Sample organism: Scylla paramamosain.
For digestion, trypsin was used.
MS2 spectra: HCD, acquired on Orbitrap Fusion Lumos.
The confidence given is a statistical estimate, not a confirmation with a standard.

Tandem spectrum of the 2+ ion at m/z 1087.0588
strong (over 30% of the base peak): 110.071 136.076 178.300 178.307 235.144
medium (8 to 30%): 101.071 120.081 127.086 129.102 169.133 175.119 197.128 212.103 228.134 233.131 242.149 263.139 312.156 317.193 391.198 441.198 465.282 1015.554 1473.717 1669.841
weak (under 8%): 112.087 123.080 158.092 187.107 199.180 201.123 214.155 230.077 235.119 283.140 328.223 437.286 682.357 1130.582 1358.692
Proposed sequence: YVQLPVDEVDTQLLQDAAR
How sure: 99%
Modified residues: none
Formula: C95H153N25O33
Precursor error: -1.5 ppm
Intensity explained: 40%
Bonds covered: 9 of 18
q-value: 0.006
Source protein: U6 snRNA-associated Sm-like protein LSm2 (O3P69_011590, A0AAW0T8F3)
Position in protein: 69-87
Protein's organism: Scylla paramamosain
Precursor neutral mass: 2172.103 Da
Residues the ladder does not order: Y1-V2, P5-V6, E8-V9, T11-D16
Peak labels:
101.071	Q immonium
112.087	R-NH3 immonium
136.076	Y immonium
158.092	y1-NH3
175.119	y1
235.144	a2
263.139	b2
312.156	int PVD
317.193	y3
391.198	b3
441.198	int PVDE
1015.554	y9
1130.582	y10
1358.692	y12
1473.717	y13
1669.841	y15